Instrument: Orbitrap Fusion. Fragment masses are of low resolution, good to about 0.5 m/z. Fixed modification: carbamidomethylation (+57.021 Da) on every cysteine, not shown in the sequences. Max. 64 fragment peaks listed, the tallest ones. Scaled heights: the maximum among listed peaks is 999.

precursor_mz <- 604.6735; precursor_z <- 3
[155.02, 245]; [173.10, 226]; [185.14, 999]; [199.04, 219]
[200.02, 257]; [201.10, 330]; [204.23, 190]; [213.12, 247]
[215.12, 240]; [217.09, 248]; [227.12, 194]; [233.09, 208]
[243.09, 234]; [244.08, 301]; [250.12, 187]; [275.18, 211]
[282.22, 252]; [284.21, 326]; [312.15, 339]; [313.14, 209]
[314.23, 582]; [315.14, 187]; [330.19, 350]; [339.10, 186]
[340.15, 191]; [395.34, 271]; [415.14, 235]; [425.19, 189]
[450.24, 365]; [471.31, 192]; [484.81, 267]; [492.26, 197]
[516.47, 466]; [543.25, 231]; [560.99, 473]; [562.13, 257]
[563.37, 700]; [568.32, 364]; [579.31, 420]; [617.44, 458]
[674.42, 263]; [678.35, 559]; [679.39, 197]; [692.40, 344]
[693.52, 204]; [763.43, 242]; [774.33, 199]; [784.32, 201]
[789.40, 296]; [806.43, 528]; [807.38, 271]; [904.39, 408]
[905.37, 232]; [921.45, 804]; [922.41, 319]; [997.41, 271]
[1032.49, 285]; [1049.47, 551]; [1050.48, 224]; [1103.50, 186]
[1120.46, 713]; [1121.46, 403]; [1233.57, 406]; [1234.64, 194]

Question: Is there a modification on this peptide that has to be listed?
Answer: Yes, it is modified: a heavy SILAC label on K1, a heavy SILAC label on K13 and a heavy SILAC label on R15.

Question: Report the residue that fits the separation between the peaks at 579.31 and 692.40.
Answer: It works out to 113.09, which fits leucine or isoleucine (L/I) (residue mass 113.08).

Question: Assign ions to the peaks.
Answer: 185.14: y1; 921.45: y7; 1120.46: y9; 563.37: y4; 314.23: y2; 678.35: y5; 1049.47: y8; 806.43: y6; 560.99: y9^2+; 617.44: y10^2+; 579.31: b5; 1233.57: y10; 1121.46: y9 M+1; 450.24: y3; 692.40: b6; 922.41: y7 M+1; 789.40: y6-NH3; 1032.49: y8-NH3; 807.38: y6 M+1; 282.22: y4^2+; 763.43: b7; 1050.48: y8 M+1; 233.09: b2-NH3; 693.52: b6 M+1; 679.39: y5 M+1; 1234.64: y10 M+1; 250.12: b2; 1103.50: y9-NH3

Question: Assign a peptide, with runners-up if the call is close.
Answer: K[Label:13C(6)15N(2)]LESILAQDQDLK[Label:13C(6)15N(2)]ER[Label:13C(6)15N(4)]
Probability correct: 0.99

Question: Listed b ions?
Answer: b2, b5, b6 and b7.

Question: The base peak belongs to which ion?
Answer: Peak m/z 185.14 -> y1: the last residue (R), charge 1+.

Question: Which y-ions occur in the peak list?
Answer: y1, y2, y3, y4, y5, y6, y7, y8, y9 and y10.